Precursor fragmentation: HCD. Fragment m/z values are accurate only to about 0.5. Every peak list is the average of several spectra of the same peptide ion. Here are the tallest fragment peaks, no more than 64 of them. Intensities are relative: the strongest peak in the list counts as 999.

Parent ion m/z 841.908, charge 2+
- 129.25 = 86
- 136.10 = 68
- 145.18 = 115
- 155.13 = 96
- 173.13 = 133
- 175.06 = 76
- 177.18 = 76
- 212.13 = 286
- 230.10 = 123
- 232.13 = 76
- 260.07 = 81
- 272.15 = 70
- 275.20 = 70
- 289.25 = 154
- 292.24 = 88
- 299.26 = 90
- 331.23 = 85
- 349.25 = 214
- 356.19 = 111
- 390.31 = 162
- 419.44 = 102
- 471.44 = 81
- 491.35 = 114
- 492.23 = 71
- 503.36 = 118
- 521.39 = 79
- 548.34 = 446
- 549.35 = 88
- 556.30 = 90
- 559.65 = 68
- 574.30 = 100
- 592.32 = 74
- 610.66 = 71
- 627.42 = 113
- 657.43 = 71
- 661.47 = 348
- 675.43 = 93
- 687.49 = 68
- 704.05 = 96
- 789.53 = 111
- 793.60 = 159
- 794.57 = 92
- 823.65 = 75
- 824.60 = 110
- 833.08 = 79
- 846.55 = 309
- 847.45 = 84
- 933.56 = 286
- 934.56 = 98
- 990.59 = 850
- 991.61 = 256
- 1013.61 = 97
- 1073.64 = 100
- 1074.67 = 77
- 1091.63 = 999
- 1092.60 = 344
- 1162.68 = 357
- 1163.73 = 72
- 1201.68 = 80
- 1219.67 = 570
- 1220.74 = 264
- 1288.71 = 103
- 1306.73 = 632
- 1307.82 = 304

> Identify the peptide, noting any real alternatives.
ATGFSGATGSGQLGTTGGR - 0.99

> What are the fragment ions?
y12 = 1091.63, y11 = 990.59, y15 = 1306.73, y14 = 1219.67, y6 = 548.34, y13 = 1162.68, y7 = 661.47, y12 isotope = 1092.60, y9 = 846.55, y15 isotope = 1307.82, b3-H2O = 212.13, y10 = 933.56, y14 isotope = 1220.74, y11 isotope = 991.61, a4 = 349.25, y4 = 390.31, y3 = 289.25, b2 = 173.13, b3 = 230.10, b6-H2O = 503.36, a2 = 145.18, y5 = 491.35, y8 = 789.53, y15-H2O = 1288.71, y12-H2O = 1073.64, b7-H2O = 574.30, y10 isotope = 934.56, b2-H2O = 155.13, b8-H2O = 675.43, y6 isotope = 549.35, y9 isotope = 847.45, y14-H2O = 1201.68, b6 = 521.39, precursor-H2O++ = 833.08, y1 = 175.06, y2 = 232.13, b7 = 592.32, y13 isotope = 1163.73, y14++ = 610.66, y3-NH3 = 272.15